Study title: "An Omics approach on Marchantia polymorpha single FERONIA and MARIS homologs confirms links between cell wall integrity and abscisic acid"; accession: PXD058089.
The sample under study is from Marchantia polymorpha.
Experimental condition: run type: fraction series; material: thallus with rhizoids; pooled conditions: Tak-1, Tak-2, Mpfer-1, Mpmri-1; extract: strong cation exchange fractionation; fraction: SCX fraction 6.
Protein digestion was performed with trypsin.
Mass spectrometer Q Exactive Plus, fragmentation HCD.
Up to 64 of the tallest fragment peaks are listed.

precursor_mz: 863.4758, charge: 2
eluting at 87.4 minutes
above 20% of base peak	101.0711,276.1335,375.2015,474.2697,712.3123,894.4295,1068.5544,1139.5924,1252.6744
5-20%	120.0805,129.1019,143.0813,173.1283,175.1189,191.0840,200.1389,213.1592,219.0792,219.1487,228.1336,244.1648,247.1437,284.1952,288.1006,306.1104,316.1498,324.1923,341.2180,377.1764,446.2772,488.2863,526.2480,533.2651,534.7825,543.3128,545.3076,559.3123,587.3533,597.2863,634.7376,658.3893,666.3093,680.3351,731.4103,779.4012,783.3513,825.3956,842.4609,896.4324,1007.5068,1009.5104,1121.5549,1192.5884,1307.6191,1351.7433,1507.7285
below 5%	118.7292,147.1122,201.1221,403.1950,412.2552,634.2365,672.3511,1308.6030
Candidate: VFQVIAPEGLEADIPK (99%)
Calculated mass: 1724.9349 Da
Intensity explained: 64%
Marked peaks: y1 (147.1122), y2 (244.1648), y5 (543.3128), y6 (672.3511), y8 (842.4609), y10 (1068.5544), y10^2 (534.7825), y11 (1139.5924), y12 (1252.6744), y13 (1351.7433), b2 (247.1437), b3 (375.2015), b4 (474.2697), b5 (587.3533), b6 (658.3893), y1-18 (129.1019), a2 (219.1487), a4 (446.2772), internal QV-28 (200.1389), internal VI (213.1592), internal QV (228.1336), internal FQ (276.1335), internal VIA (284.1952), internal QVI (341.2180), internal QVIA (412.2552), internal FQVI (488.2863), internal PEGLE (526.2480), internal PEGLEA (597.2863), immonium Q (101.0711), immonium F (120.0805)
Likely interfering peptide: SMSLDANLDVFGVSDR, charge 2, m/z 863.41; its peaks: y1 (175.1189), b2 (219.0792), b3 (306.1104), y3 (377.1764), y5 (533.2651), y6 (680.3351), y7 (779.4012), y8 (894.4295), y9 (1007.5068), y10 (1121.5549), y11 (1192.5884), y12 (1307.6191), y14 (1507.7285)